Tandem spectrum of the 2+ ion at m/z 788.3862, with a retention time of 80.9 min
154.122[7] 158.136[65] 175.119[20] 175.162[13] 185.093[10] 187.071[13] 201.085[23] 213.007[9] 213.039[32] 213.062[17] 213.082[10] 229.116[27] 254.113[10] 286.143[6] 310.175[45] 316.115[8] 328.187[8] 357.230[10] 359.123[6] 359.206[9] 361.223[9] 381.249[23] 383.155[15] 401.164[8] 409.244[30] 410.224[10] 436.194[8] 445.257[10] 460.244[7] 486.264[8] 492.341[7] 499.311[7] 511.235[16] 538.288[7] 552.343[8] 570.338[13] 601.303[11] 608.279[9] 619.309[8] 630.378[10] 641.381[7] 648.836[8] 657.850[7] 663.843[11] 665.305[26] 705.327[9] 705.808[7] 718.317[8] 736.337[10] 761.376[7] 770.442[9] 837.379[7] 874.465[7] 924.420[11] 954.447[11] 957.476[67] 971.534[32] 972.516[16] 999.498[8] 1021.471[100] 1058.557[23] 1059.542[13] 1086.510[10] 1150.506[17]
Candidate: QVVVEPSTAGTAGM[+15.9949]GR - 90%
Elemental formula: C64H110N20O24S
Error: -9.1 ppm
Matched intensity: 41%
Backbone bonds with an ion: 9 of 15
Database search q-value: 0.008
From protein: RRM domain-containing protein (CHLRE_07g338900v5, A0A2K3DKE3)
Neutral mass: 1574.758 Da
Residues whose order the peaks leave open: Q1-V4, T11-A12, G13-G15
Ion assignments: 1021.47 y11, 957.48 y11-CH4SO, 310.18 b3-NH3, 409.24 b4-NH3, 665.31 y7, 175.12 y1, 1150.51 y12, 511.24 y11²⁺, 601.30 y7-CH4SO, 924.42 y10, 1086.51 y12-CH4SO, 736.34 y8, 608.28 y6, 328.19 internal VVE, 436.19 y4, 718.32 y8-H2O, 837.38 y9, 538.29 b5-NH3

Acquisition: The biological source of the sample is Chlamydomonas reinhardtii. Cell lysis, protein N-termini and lysines butyrylated with light (wild type) or heavy 13C4 (mutant) NHS-butyrate, 1:1 mixing, ArgC-like trypsin digestion, SCX N-terminal peptide enrichment, methionine oxidation; nanoLC C18, Q Exactive HF DDA top-8. The enzyme used for digestion was trypsin. Tandem mass spectra were obtained on Q Exactive HF by means of HCD fragmentation.